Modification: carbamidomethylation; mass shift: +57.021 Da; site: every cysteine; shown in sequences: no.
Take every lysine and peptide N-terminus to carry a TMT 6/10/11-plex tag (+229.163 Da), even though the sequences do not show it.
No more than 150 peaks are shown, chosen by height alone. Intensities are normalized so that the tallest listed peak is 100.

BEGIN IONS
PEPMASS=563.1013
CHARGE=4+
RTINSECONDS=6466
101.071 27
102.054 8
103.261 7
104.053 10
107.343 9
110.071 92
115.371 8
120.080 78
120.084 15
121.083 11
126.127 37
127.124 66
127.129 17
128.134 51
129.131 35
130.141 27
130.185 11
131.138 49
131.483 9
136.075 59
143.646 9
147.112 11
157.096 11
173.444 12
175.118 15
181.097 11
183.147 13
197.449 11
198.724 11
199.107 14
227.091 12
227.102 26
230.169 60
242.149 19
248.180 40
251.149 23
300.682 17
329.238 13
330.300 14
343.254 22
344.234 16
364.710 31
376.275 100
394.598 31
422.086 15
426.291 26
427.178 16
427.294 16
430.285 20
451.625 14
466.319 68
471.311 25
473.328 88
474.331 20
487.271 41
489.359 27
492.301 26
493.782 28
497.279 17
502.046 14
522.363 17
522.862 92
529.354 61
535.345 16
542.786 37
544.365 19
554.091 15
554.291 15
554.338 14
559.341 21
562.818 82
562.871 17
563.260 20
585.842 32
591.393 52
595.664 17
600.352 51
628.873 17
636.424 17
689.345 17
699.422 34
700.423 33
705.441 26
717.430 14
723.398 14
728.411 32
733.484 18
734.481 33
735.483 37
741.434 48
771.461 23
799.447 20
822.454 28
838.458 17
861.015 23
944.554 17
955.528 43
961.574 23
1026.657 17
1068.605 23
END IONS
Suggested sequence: VTVPDVDLHLKTPK [confident]
Theoretical neutral mass: 2248.3763 Da | Precursor mass error: -0.1 ppm | Matched intensity: 42% | Species: Felis catus | Neutral mass: 2248.376 Da | Residues the ladder does not order: P4-D5
Fragment ions: 376.275 = y1, 522.862 = y5++, 110.071 = Imm-H, 473.328 = y2, 466.319 = y4++, 127.124 = reporter, 529.354 = b3, 230.169 = tag ion, 591.393 = y6++, 128.134 = reporter, 131.138 = reporter, 741.434 = b5, 955.528 = b7, 126.127 = reporter, 129.131 = reporter, 394.598 = y6+++, 130.141 = reporter, 705.441 = y8++, 1068.605 = b8, 861.015 = y11++, 559.341 = b11+++, 474.331 = y2 isotope, 430.285 = b2, 127.129 = reporter, 329.238 = b1

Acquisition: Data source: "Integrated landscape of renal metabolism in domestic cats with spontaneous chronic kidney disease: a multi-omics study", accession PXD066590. Source organism: Felis catus. Experimental condition: material: kidney cortex. Digestion was done with trypsin. The spectra were recorded on Orbitrap Fusion Lumos.